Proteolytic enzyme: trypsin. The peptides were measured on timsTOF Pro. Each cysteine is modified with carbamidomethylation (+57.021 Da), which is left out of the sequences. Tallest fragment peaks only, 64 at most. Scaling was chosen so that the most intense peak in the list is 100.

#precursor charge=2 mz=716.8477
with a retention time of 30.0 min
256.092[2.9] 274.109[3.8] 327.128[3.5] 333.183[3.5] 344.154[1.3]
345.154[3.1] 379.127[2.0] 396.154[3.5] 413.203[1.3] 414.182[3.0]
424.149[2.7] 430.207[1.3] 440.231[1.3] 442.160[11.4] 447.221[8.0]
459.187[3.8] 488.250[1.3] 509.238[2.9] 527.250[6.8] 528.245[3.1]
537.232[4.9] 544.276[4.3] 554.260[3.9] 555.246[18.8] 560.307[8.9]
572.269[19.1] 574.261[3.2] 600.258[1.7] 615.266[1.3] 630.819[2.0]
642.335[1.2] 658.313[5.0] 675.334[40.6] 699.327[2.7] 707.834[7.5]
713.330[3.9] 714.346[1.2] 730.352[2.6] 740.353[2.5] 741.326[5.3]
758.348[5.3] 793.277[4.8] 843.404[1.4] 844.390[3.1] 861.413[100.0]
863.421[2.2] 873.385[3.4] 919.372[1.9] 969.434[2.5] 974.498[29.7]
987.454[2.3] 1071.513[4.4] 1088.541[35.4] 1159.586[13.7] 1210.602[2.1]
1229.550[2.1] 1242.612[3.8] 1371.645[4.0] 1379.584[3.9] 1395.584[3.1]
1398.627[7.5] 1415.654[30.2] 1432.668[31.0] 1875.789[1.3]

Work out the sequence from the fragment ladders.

Taking the precursor at m/z 716.8477 with its charge of 2+, we get a neutral mass of 1431.681 Da.

y ladder as read from the C-terminus, with water plus a proton (19.018) as the base:
y? 333.183: +314.165 = a gap consistent with K + W
y? 447.221: +114.038 = N
y? 560.307: +113.086 = L/I
y? 675.334: +115.027 = D
y? 861.413: +186.079 = W
y? 974.498: +113.085 = L/I
y? 1088.541: +114.043 = N
y? 1159.586: +71.045 = A
Beyond the last y ion, up to the whole peptide (MH+): 273.10 = a gap consistent with C(+57.02) + L/I, or S + W

b ions: N-terminus first, starting mass one proton (1.007):
b? 274.109: +273.102 = a gap consistent with C(+57.02) + L/I, or S + W
b? 459.187: +185.078 = a gap consistent with A + N, or G + Q
b? 572.269: +113.082 = L/I
b? 758.348: +186.079 = W
b? 873.385: +115.037 = D
b? 1229.550: +356.165 = a stretch that the mass alone does not identify
MH+ - H2O - last b ion: 185.13 = a gap consistent with G + K

The complement of y 333.183 lies 129.04 from b 1229.550: E

Sequence with mass gaps: (273.102 Da)ANLWDLNE(185.13 Da). Any L could be I.

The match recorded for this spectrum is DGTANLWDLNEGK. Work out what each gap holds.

273.102 = DGT (calculated 273.096)
185.13 = GK (calculated 185.116)
Peptide mass: 1431.663 Da (calculated).

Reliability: confident
Explained peaks:
* 256.092 = b3-H2O
* 274.109 = b3
* 327.128 = b4-H2O
* 333.183 = y3
* 442.160 = b5-NH3
* 447.221 = y4
* 459.187 = b5
* 544.276 = a6
* 554.260 = b6-H2O
* 555.246 = b6-NH3
* 560.307 = y5
* 572.269 = b6
* 630.819 = y11^2+
* 658.313 = y6-NH3
* 675.334 = y6
* 707.834 = precursor-H2O^2+
* 730.352 = a7
* 741.326 = b7-NH3
* 758.348 = b7
* 843.404 = y7-H2O
* 844.390 = y7-NH3
* 861.413 = y7
* 873.385 = b8
* 969.434 = b9-NH3
* 974.498 = y8
* 1071.513 = y9-NH3
* 1088.541 = y9
* 1159.586 = y10
* 1229.550 = b11
* 1242.612 = y11-H2O